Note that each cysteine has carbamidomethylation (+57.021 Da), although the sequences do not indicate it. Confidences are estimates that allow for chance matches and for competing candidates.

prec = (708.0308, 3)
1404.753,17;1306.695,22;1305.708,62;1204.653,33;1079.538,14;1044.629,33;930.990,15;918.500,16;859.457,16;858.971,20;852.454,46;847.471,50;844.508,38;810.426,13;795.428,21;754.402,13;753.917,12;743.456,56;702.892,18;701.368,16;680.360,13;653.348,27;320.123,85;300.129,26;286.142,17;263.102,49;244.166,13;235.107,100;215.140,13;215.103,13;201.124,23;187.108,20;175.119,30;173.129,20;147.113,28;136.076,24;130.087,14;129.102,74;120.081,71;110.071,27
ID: DFGVNGQVTCSLTPRVPFK
Estimated probability: 99%
Monoisotopic mass: 2121.0677 Da | Error: +1.3 ppm | Intensity explained: 70% | Backbone bonds with an ion: 11 of 18 | Precursor neutral mass: 2121.071 Da
Peak annotations:
235.107 a2+
320.123 b3+
129.102 y1-H2O+
120.081 immonium F
1305.708 y11+
743.456 y6+
263.102 b2+
852.454 y15++
844.508 y7+
1204.653 y10+
1044.629 y9+
147.113 y1+
653.348 y11++
300.129 int. NGQ
201.124 int. VT
795.428 y14++
173.129 int. VT-CO
702.892 y12++
1404.753 y12+
130.087 y1-NH3+
215.140 int. LT

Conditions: Recorded for this sample: run type: standard. The method of fragmentation was HCD. The sample consists of synthetic peptides.